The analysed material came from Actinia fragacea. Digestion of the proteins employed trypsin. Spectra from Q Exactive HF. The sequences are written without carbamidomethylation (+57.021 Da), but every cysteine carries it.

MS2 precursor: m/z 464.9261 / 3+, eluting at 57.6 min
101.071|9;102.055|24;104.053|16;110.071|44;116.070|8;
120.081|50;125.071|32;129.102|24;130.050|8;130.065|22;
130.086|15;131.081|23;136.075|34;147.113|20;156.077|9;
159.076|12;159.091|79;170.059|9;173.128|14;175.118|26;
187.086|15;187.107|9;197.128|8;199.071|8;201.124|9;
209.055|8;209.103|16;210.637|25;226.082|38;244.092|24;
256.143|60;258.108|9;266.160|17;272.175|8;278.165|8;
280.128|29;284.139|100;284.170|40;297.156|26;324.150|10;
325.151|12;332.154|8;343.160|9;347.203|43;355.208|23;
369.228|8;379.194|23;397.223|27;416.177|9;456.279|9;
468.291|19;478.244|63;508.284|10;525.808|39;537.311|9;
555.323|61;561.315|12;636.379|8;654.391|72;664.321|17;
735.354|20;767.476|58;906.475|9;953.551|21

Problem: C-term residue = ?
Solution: Lysine, symbol K.

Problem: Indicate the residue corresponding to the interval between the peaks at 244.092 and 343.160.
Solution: That is a gap of 99.068, so it matches valine (V) (residue mass 99.068).

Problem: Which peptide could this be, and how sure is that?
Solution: ENVPWIVSLAHK
Confidence: almost certain
Lower-ranked matches: none

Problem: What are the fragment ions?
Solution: a1 = 102.06, imm H = 110.07, y1-H2O = 129.10, y1-NH3 = 130.09, y1 = 147.11, imm W = 159.09, internal SL-CO = 173.13, internal VS = 187.11, internal VP = 197.13, internal SL = 201.12, internal AH = 209.10, b2-H2O = 226.08, b2 = 244.09, internal PW-CO = 256.14, y2-H2O = 266.16, y5^2 = 278.17, internal PW = 284.14, y2 = 284.17, b3-H2O = 325.15, b3 = 343.16, y3 = 355.21, internal PWI = 397.22, y4 = 468.29, y9^2 = 525.81, y5-H2O = 537.31, y5 = 555.32, y6-H2O = 636.38, y6 = 654.39, y7 = 767.48, y8 = 953.55
Probable second peptide in the scan: SAEQLEAWMATR (3+, m/z 464.89): b2 = 159.08, y1 = 175.12, y3 = 347.20, b4 = 416.18, y4 = 478.24, y5 = 664.32, y6 = 735.35